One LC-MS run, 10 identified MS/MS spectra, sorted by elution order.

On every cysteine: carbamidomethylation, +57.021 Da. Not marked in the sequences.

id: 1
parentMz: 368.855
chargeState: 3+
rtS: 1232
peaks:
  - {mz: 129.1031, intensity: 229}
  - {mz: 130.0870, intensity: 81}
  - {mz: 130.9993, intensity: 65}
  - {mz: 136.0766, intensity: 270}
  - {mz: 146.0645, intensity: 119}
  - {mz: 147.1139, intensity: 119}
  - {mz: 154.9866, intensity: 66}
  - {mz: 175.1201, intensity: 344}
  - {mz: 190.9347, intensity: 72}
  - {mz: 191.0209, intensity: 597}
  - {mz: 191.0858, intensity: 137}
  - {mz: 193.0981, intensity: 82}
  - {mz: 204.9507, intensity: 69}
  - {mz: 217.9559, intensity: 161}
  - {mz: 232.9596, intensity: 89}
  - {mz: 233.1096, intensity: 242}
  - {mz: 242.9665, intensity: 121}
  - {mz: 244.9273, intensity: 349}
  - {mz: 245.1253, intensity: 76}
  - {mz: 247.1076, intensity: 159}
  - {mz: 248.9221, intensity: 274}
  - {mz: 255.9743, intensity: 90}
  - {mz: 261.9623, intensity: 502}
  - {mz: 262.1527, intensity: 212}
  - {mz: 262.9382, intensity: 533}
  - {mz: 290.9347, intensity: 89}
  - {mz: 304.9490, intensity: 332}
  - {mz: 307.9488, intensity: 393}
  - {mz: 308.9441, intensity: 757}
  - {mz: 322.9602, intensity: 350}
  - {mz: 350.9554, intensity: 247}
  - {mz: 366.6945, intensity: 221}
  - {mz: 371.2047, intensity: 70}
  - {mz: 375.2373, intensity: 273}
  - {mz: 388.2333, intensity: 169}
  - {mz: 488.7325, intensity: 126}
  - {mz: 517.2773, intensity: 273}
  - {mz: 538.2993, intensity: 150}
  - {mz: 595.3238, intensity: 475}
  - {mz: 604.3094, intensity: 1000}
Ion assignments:
* 136.0766 = imm Y
* 175.1201 = y1
* 245.1253 = y2-NH3
* 247.1076 = b4-NH3^2+
* 262.1527 = y2
* 366.6945 = y6^2+
* 375.2373 = y3
* 488.7325 = y8^2+
* 538.2993 = y4
* 595.3238 = y5
Top candidate: KDEHGYISR
Probability: 99%
PTMs: none; Order not shown by the fragments: D2-E3

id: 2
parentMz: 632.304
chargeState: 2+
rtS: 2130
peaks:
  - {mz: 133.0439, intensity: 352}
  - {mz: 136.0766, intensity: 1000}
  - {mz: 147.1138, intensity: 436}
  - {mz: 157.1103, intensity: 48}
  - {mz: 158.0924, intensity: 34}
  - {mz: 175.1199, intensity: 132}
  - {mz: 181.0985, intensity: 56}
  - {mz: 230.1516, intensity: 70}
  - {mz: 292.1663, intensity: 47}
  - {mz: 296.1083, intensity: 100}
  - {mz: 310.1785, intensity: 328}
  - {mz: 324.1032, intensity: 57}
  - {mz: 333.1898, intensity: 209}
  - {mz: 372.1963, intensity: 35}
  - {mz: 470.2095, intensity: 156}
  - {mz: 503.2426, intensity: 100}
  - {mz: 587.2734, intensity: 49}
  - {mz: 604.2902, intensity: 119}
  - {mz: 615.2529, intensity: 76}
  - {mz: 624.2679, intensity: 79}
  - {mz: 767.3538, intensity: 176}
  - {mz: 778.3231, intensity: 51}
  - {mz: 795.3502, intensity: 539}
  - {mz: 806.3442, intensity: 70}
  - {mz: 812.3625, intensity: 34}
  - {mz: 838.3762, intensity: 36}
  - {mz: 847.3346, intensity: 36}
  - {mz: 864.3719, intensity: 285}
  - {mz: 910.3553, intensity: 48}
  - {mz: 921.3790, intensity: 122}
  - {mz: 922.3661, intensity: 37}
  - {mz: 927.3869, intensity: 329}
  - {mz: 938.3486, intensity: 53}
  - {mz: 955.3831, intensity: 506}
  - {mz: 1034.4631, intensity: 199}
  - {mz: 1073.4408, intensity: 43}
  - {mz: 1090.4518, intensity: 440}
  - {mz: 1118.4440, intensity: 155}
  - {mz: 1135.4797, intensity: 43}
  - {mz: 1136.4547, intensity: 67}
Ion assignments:
* 133.0439 = imm C(cam)
* 157.1103 = y1-H2O
* 158.0924 = y1-NH3
* 175.1199 = y1
* 230.1516 = b2
* 806.3442 = y6
* 921.3790 = y7
* 1034.4631 = y8
Top candidate: TKLDCDNLER
Probability: 90%
PTMs: only the fixed ones; Order not shown by the fragments: T1-K2, C5-E9
Probable second peptide in the scan: RNTMEYCYK (2+), giving y1 147.1138, y2 310.1785, y3 470.2095, b4 503.2426, b6 795.3502, b7 955.3831, b8 1118.4440

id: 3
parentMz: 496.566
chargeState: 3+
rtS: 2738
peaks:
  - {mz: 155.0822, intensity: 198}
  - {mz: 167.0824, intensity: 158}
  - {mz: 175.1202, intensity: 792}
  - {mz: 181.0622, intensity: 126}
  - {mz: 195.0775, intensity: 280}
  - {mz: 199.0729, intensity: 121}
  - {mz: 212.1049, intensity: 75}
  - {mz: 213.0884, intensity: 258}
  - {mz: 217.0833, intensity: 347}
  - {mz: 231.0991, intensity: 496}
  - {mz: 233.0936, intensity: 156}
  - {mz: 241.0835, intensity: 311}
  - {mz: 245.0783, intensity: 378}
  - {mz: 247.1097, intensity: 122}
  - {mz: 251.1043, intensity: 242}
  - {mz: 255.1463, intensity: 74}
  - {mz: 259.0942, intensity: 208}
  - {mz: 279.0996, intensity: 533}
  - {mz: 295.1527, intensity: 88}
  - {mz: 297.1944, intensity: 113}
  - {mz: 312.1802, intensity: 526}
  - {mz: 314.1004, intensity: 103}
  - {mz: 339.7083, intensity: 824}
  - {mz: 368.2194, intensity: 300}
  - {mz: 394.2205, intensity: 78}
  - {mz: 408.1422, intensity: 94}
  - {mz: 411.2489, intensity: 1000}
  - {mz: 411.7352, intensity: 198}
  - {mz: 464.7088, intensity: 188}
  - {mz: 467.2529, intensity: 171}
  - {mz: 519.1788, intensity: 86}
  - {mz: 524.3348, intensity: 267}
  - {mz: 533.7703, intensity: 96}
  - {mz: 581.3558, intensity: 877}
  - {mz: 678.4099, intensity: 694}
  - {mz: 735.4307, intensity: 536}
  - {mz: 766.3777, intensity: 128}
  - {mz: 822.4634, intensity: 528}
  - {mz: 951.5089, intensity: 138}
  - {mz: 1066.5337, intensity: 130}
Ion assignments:
* 155.0822 = GP internal
* 175.1202 = y1
* 199.0729 = ES-H2O internal
* 212.1049 = GPG internal
* 217.0833 = ES internal
* 231.0991 = a2
* 241.0835 = b2-H2O
* 245.0783 = DE internal
* 251.1043 = YD-CO internal
* 259.0942 = b2
* 279.0996 = YD internal
* 295.1527 = y2-NH3
* 312.1802 = y2
* 339.7083 = y6^2+
* 368.2194 = y7^2+
* 394.2205 = y3-NH3
* 408.1422 = EYD internal
* 411.2489 = y3
* 411.7352 = y8^2+
* 467.2529 = y9-H2O^2+
* 519.1788 = b4-H2O
* 524.3348 = y4
* 533.7703 = y10^2+
* 581.3558 = y5
* 678.4099 = y6
* 735.4307 = y7
* 822.4634 = y8
* 951.5089 = y9
* 1066.5337 = y10
Top candidate: EEYDESGPGIVHR
Probability: 99%
PTMs: none; Order not shown by the fragments: none

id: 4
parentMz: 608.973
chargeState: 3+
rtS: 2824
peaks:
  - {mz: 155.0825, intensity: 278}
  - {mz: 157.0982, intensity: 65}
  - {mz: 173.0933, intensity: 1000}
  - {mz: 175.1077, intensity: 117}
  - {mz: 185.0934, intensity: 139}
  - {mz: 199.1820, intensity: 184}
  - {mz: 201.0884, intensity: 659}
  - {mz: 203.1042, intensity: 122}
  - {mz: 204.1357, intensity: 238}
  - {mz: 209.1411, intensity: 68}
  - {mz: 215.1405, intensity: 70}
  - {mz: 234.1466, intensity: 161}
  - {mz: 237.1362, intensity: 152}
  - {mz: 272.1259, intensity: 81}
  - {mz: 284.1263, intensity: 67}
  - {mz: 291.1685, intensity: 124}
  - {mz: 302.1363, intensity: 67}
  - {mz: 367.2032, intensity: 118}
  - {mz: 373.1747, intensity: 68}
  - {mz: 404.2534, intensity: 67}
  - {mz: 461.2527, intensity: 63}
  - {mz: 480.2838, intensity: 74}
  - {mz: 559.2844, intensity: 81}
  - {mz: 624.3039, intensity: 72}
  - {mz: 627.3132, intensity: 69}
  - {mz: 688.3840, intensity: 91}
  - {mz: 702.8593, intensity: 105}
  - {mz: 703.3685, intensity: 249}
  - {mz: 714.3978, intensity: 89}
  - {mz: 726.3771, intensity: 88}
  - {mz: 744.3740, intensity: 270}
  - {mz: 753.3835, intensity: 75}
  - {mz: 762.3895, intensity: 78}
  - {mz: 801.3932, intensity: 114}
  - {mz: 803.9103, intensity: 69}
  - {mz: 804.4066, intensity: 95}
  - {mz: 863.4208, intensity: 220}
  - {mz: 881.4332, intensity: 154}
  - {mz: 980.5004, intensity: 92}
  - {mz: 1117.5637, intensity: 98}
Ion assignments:
* 215.1405 = a2
* 234.1466 = y2
* 291.1685 = y3
* 404.2534 = y4
* 461.2527 = b4-H2O
* 624.3039 = y12^2+
* 688.3840 = b6-H2O
* 703.3685 = y7
* 863.4208 = y8
Top candidate: EIVHVQAGQCGNQIGSK
Probability: 90%
PTMs: only the fixed ones; Order not shown by the fragments: E1-V5, Q6-Q9, G11-Q13, S16-K17

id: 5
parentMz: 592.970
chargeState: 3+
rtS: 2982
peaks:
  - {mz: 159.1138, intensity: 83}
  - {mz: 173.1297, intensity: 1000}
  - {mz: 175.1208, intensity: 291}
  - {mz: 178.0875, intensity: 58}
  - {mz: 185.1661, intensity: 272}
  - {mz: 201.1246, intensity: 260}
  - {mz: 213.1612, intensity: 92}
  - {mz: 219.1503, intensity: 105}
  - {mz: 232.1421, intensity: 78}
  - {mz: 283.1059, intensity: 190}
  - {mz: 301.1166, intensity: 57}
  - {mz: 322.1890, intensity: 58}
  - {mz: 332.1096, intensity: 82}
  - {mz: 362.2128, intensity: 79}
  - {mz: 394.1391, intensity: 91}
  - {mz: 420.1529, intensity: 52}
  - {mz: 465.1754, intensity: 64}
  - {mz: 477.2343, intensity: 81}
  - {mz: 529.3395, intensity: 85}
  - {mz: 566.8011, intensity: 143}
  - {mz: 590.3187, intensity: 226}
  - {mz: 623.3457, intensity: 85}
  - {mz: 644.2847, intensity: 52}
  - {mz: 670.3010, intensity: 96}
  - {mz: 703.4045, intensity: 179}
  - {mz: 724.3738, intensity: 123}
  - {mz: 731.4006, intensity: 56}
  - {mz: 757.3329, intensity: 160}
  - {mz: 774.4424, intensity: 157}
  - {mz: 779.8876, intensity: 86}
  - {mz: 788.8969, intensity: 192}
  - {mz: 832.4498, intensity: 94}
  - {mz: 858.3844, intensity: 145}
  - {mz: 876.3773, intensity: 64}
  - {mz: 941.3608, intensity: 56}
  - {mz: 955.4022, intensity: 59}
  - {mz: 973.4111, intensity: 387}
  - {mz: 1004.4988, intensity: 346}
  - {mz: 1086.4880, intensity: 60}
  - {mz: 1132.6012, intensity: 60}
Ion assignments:
* 173.1297 = a2
* 175.1208 = y1
* 201.1246 = b2
* 332.1096 = ESD internal
* 566.8011 = y10^2+
* 623.3457 = y11^2+
* 724.3738 = y13^2+
* 731.4006 = y6
* 779.8876 = y14-H2O^2+
* 788.8969 = y14^2+
* 832.4498 = y7
* 1004.4988 = y9
* 1132.6012 = y10
Top candidate: SLESDLKGDTSGHFKR
Probability: 99%
PTMs: none; Order not shown by the fragments: S1-L2, S4-D5, G8-D9, S11-K15

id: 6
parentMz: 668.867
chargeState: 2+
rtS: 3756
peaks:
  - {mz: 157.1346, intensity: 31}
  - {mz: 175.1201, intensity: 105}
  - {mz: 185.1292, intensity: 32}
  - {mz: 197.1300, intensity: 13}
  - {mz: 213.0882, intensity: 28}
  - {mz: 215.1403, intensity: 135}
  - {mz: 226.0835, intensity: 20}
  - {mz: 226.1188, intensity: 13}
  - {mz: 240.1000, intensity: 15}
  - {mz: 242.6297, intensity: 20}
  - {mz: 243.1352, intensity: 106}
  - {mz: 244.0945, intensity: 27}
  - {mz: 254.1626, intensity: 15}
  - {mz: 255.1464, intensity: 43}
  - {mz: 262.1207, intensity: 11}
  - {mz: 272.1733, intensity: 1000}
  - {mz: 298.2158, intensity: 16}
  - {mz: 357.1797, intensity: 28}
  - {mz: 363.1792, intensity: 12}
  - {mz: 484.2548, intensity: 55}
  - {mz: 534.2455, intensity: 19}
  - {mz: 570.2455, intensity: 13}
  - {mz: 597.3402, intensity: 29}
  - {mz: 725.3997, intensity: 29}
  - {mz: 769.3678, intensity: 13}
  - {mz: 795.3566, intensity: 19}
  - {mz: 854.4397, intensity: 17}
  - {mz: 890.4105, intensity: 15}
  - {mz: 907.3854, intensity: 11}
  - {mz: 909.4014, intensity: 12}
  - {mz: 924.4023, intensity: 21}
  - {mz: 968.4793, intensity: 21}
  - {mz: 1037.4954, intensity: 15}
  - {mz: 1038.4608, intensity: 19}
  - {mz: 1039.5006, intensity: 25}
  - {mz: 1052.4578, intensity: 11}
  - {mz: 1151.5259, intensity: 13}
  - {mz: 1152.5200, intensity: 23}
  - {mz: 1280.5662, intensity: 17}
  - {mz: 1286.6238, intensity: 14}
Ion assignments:
* 157.1346 = a2
* 185.1292 = b2
* 298.2158 = b3
* 769.3678 = y7
* 968.4793 = y9
* 1039.5006 = y10
Top candidate: ALIAAQYSGTDVK
Probability: 90%
PTMs: none; Order not shown by the fragments: A1-L2, A5-Q6, Y7-K13
Probable second peptide in the scan: LENPQHGNFNEQLPDPR (3+), giving y1 175.1201, b2 243.1352, y2 272.1733, b3 357.1797, y4 484.2548, y5 597.3402, y6 725.3997, y7 854.4397, b8 890.4105, b10 1151.5259, b11 1280.5662, y11 1286.6238

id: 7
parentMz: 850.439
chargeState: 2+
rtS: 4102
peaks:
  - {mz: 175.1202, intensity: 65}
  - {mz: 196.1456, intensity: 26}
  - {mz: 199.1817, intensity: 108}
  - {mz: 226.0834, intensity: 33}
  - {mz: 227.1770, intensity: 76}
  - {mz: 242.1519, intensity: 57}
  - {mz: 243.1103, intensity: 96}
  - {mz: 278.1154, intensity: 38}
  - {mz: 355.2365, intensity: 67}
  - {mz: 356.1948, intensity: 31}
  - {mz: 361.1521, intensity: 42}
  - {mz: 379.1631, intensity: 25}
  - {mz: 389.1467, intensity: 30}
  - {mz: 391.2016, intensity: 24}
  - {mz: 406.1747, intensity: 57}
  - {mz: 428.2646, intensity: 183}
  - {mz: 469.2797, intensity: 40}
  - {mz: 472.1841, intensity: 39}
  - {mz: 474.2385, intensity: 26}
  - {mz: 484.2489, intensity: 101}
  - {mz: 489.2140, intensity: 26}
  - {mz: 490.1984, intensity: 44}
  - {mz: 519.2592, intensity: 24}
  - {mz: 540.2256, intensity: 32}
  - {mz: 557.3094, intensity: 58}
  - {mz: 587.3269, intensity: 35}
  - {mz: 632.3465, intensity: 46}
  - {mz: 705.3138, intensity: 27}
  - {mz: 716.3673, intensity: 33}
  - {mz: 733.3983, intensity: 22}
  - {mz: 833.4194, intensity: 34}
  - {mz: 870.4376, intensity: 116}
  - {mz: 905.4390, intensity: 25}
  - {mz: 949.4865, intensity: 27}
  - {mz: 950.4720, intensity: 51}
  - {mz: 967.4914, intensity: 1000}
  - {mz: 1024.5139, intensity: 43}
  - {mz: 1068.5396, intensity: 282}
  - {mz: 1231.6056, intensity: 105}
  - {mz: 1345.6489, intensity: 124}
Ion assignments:
* 175.1202 = y1
* 199.1817 = a2
* 227.1770 = b2
* 242.1519 = LQ internal
* 243.1103 = QN internal
* 278.1154 = NY internal
* 355.2365 = b3
* 356.1948 = LQN internal
* 361.1521 = NYT-H2O internal
* 379.1631 = NYT internal
* 406.1747 = QNY internal
* 428.2646 = y4
* 469.2797 = b4
* 484.2489 = y9^2+
* 519.2592 = LQNY internal
* 557.3094 = y5
* 632.3465 = b5
* 716.3673 = b6-NH3
* 733.3983 = b6
* 870.4376 = y8
* 949.4865 = y9-H2O
* 950.4720 = y9-NH3
* 967.4914 = y9
* 1068.5396 = y10
* 1231.6056 = y11
* 1345.6489 = y12
Top candidate: LLQNYTPPSEEPGVR
Probability: 99%
PTMs: none; Order not shown by the fragments: P8-E10, P12-V14

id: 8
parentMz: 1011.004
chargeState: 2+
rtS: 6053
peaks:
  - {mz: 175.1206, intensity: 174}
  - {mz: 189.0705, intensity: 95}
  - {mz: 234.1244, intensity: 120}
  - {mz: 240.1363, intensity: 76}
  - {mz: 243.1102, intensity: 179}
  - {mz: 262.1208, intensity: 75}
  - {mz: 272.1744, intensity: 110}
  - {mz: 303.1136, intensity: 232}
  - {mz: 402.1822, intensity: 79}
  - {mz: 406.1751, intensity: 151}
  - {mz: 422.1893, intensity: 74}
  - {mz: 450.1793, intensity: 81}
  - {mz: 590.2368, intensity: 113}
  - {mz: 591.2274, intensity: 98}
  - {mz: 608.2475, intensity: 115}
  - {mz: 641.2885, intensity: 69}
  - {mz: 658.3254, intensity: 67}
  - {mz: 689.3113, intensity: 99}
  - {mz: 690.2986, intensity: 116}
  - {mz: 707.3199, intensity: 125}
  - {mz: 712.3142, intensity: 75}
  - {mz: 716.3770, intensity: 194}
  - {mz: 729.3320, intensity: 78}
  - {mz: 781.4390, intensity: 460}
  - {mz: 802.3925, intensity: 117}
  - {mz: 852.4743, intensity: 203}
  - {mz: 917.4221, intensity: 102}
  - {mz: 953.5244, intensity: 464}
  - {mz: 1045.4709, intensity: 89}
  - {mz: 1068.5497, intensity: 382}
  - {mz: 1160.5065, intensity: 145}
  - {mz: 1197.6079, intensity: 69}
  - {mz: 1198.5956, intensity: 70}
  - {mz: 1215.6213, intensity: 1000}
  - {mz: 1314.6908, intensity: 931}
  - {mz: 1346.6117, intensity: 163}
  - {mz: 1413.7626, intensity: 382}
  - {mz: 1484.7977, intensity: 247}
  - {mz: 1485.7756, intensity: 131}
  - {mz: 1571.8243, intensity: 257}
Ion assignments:
* 175.1206 = y1
* 189.0705 = b2
* 234.1244 = NF-CO internal
* 262.1208 = NF internal
* 303.1136 = b3
* 422.1893 = a4
* 450.1793 = b4
* 590.2368 = b6-H2O
* 591.2274 = b6-NH3
* 608.2475 = b6
* 689.3113 = b7-H2O
* 690.2986 = b7-NH3
* 707.3199 = b7
* 781.4390 = y7
* 852.4743 = y8
* 953.5244 = y9
* 1068.5497 = y10
* 1197.6079 = y11-H2O
* 1198.5956 = y11-NH3
* 1215.6213 = y11
* 1314.6908 = y12
* 1413.7626 = y13
* 1484.7977 = y14
* 1571.8243 = y15
Top candidate: GMNFSAVVFDTAPTGHTLR
Probability: 99%
PTMs: none; Order not shown by the fragments: G1-M2, P13-L18

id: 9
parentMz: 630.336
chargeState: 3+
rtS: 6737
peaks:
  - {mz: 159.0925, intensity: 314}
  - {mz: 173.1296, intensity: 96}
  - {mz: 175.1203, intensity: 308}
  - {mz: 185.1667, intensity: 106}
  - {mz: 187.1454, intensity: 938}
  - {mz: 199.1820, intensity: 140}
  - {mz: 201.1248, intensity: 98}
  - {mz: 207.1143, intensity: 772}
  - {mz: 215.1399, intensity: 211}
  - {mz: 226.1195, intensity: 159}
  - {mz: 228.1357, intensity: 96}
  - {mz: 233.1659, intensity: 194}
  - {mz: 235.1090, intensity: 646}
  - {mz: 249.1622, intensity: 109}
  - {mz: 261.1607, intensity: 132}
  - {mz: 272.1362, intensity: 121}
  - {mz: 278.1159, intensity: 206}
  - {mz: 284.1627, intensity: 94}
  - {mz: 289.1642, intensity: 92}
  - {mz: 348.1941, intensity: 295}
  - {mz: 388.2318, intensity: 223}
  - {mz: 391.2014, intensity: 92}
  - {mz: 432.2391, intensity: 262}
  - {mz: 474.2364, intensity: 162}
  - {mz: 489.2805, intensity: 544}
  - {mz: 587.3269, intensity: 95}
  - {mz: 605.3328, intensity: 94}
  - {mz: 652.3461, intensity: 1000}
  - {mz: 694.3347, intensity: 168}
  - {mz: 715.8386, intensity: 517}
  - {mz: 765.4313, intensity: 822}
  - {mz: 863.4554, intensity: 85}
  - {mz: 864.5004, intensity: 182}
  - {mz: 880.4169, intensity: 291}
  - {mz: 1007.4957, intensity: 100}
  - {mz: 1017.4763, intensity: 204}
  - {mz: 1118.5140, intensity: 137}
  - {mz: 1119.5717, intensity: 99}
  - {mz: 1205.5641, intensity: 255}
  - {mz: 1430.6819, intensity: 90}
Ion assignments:
* 173.1296 = TV-CO internal
* 175.1203 = y1
* 187.1454 = a2
* 201.1248 = TV internal
* 215.1399 = b2
* 228.1357 = LGG internal
* 233.1659 = LF-CO internal
* 261.1607 = LF internal
* 272.1362 = y2-NH3
* 278.1159 = GGY internal
* 289.1642 = y2
* 388.2318 = y3
* 391.2014 = LGGY internal
* 474.2364 = b5-H2O
* 489.2805 = y4
* 587.3269 = b6-H2O
* 605.3328 = b6
* 652.3461 = y5
* 765.4313 = y6
* 864.5004 = y7
* 1007.4957 = b10-H2O
Top candidate: TLGGYLFDGTVLYTVNR
Probability: 99%
PTMs: none; Order not shown by the fragments: T1-L2, G3-L6, F7-T10

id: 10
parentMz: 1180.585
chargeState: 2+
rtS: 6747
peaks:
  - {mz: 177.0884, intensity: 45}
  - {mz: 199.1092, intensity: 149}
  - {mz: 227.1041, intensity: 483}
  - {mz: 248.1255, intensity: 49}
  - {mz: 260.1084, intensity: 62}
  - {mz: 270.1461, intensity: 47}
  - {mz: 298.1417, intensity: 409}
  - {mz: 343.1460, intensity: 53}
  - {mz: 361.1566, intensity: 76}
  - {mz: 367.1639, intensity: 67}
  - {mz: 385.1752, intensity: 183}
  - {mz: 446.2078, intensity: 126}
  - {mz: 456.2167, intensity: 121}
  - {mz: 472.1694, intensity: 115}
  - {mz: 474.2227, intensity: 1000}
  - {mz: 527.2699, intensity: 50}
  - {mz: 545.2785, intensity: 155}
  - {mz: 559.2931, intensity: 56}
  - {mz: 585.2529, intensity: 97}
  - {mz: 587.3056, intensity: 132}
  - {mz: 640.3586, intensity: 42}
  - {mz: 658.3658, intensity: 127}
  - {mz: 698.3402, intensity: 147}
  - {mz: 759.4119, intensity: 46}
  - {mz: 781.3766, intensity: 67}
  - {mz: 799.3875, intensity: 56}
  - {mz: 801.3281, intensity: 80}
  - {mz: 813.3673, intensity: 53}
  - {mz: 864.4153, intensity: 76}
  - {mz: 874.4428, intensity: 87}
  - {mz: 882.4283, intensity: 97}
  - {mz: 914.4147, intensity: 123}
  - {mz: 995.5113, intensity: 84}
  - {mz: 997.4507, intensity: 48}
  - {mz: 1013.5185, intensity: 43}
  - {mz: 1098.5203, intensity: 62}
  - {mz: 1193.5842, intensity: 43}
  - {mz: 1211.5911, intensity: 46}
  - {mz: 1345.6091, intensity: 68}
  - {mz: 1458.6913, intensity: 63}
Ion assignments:
* 177.0884 = y2
* 199.1092 = PE-CO internal
* 227.1041 = PE internal
* 248.1255 = y3
* 260.1084 = b2
* 298.1417 = PEA internal
* 343.1460 = b3-H2O
* 361.1566 = b3
* 385.1752 = PEAS internal
* 446.2078 = CTLA internal
* 456.2167 = y5-H2O
* 472.1694 = PGDSD internal
* 474.2227 = y5
* 527.2699 = b5-H2O
* 545.2785 = b5
* 585.2529 = PGDSDI internal
* 587.3056 = y6
* 640.3586 = b6-H2O
* 658.3658 = b6
* 759.4119 = b7
* 874.4428 = b8
* 1345.6091 = b13
* 1458.6913 = b14
Top candidate: VCTLAITDPGDSDIITTLPEASA
Probability: 99%
PTMs: only the fixed ones; Order not shown by the fragments: V1-C2, L4-A5, P9-D13, I15-T17, P19-E20, S22-A23

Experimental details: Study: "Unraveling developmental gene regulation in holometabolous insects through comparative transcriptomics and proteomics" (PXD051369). Sample source (organism): Bombyx mori. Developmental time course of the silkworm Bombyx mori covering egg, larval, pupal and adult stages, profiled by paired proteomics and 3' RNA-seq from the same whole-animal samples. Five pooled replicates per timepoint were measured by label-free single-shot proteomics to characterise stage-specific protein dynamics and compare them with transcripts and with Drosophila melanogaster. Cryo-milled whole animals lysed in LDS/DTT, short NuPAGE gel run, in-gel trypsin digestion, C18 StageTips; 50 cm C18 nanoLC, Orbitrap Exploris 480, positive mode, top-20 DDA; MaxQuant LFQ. Recorded for this sample: material: whole animal; time: egg, freshly laid (white); stage: egg. Protease used: trypsin. Which instrument and fragmentation? Orbitrap Exploris 480 and HCD.